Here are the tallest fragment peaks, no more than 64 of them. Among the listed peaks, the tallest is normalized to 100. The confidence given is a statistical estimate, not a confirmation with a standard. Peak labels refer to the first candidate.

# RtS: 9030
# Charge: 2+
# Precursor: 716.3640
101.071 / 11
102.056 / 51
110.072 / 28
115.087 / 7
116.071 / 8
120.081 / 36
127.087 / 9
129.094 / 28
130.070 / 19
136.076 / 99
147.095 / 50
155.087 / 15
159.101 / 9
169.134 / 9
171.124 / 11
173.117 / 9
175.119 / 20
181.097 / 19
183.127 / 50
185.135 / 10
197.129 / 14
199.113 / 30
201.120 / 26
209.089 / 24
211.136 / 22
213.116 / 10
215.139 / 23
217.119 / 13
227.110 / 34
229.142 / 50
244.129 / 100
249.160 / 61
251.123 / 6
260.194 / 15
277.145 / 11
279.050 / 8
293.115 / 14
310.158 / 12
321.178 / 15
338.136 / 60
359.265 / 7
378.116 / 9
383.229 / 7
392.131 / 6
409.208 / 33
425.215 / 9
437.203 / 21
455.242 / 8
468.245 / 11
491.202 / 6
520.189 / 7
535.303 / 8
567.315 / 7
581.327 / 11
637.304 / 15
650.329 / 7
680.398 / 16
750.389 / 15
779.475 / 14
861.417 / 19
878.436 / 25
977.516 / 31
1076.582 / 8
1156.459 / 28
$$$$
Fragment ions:
260.19	y2+
359.27	y3+
637.30	y5+
750.39	y6+
977.52	y8+
1076.58	y9+
861.42	y7-NH3+
209.09	b2-H2O+
338.14	b3-H2O+
437.20	b4-H2O+
102.06	a1+
378.12	int(C[+45.9877]EV)
392.13	int(LC[+45.9877]E)
491.20	int(LC[+45.9877]EV)
520.19	int(QLC[+45.9877]E)
101.07	imm Q
Rank 1: EPEVVQLC[+45.9877]EVLK [0.99]
Modifications: methylthio (MMTS) blocking on C8
Precursor error: -1.0 ppm
Cleavages seen: 6 of 11
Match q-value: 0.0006
Protein: UDP-N-acetylglucosamine 1-carboxyvinyltransferase (murA, A8FLR7)
Taxon: Campylobacter jejuni

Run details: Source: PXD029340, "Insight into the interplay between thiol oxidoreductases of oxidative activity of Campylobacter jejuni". Source species: Campylobacter jejuni subsp. jejuni 81116. The study characterises the oxidative Dsb disulfide-bond system of Campylobacter jejuni, combining structural and biochemical work on two monomeric DsbA proteins. Comparative proteomics of periplasmic extracts compared wild-type cells with a double mutant lacking DsbA1 and C8J_1298, with three biological replicates each, to identify Dsb substrates. Experimental condition: strain: 81116; genome: CP000814; material: cells; extract: periplasmic proteins (osmotic shock, TCA precipitation); medium: BHI with 5% fetal bovine serum; time: 16-18 h; setting: microaerobic, 37 °C. The protease used was trypsin. Acquired on Q Exactive.